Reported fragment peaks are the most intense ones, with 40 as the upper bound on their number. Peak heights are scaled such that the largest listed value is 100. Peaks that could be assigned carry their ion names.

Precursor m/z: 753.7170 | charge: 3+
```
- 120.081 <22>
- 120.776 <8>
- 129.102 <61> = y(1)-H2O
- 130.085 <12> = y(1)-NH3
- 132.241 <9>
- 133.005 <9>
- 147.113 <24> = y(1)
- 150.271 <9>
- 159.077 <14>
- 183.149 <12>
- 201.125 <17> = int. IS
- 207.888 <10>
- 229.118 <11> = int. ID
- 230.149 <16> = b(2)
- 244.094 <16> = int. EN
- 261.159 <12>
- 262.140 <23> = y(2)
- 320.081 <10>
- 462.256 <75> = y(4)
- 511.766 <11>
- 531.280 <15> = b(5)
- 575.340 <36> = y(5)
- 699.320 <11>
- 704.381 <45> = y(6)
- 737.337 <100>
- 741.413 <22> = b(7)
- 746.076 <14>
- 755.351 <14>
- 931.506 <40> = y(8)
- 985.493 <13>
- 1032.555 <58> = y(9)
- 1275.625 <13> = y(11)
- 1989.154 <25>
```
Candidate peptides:
1. TKVDSPIENNETNLEISIDK [99%]
Modifications: none
Mass error: +0.6 ppm
Share of listed intensity explained: 62%
Protein: tRNA dimethylallyltransferase (LOC113497756, A0A7E5VY96)
Protein positions: 173-192
Species: Trichoplusia ni
Measured neutral mass: 2258.129 Da
Residues whose order the peaks leave open: T1-K2, V3-S5, P6-I7, E8-N9, N10-E11, N13-L14, S17-I18

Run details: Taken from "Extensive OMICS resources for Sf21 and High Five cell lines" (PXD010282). The study covers Spodoptera frugiperda and Trichoplusia ni. Conditions of this sample: strain: High Five; material: cells; extract: tryptic peptides, high pH reversed-phase prefractionated; method: MaxQuant Andromeda peak list, HCD FTMS. Enzyme used for proteolysis: trypsin. Processing: isotope clusters collapsed and converted to charge 1; other peaks left as measured.